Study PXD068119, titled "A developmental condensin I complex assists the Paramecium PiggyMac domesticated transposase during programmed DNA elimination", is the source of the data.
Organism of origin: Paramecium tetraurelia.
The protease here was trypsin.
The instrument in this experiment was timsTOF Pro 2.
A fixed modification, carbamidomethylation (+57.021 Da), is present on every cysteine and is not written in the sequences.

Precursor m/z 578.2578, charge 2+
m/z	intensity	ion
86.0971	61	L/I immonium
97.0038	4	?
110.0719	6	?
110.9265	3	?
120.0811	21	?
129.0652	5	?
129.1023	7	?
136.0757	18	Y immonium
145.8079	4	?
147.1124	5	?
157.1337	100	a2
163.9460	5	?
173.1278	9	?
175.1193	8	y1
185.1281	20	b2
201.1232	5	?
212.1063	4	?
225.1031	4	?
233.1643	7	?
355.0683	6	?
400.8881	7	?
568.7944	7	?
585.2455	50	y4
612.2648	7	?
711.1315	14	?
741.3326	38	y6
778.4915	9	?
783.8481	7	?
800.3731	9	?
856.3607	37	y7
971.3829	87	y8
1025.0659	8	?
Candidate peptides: {"AIDDGVSCYR": "firm, 99%"}
PTMs: only the fixed ones
Formula: C47H74N14O18S
Calculated mass: 1154.5026 Da
Bond coverage: 5 of 9
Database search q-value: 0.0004